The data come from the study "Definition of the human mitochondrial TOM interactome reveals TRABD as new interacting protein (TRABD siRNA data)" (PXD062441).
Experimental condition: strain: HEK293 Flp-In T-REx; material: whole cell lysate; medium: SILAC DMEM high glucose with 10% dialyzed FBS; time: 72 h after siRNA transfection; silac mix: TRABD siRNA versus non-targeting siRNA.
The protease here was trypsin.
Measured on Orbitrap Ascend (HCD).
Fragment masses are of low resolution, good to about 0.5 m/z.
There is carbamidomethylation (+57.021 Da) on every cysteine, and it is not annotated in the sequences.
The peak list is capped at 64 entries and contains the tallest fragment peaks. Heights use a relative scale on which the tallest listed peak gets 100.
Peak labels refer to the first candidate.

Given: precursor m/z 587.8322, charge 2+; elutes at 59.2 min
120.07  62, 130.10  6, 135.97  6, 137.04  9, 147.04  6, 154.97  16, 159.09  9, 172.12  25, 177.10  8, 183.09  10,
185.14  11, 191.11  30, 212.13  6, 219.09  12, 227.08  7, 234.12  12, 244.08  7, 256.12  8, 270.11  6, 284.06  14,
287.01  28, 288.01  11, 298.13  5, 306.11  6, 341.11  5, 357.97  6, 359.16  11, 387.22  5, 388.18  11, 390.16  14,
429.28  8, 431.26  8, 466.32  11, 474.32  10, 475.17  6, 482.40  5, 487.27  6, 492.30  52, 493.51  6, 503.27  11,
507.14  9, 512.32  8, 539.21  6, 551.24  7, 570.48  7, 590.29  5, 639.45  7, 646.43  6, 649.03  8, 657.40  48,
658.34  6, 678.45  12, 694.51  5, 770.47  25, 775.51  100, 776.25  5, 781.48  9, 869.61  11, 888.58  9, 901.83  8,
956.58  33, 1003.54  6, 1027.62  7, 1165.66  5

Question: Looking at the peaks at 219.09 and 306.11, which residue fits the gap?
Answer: The two peaks differ by 87.02; this matches serine (S), residue mass 87.03.

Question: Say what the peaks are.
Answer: 657.40 (y5) | 956.58 (y8) | 191.11 (a2) | 770.47 (y6) | 219.09 (b2) | 388.18 (b4-NH3) | 869.61 (y7) | 137.04 (y1-H2O) | 431.26 (y3) | 1027.62 (y9) | 639.45 (y5-H2O) | 1003.54 (b9-NH3) | 658.34 (y5 13C) | 135.97 (imm(Y)) | 306.11 (b3) | 387.22 (b4-H2O)

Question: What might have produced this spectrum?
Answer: FASVLPEYLK[Label:13C(6)15N(2)] (prob. 99%)

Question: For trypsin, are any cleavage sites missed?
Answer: It has none.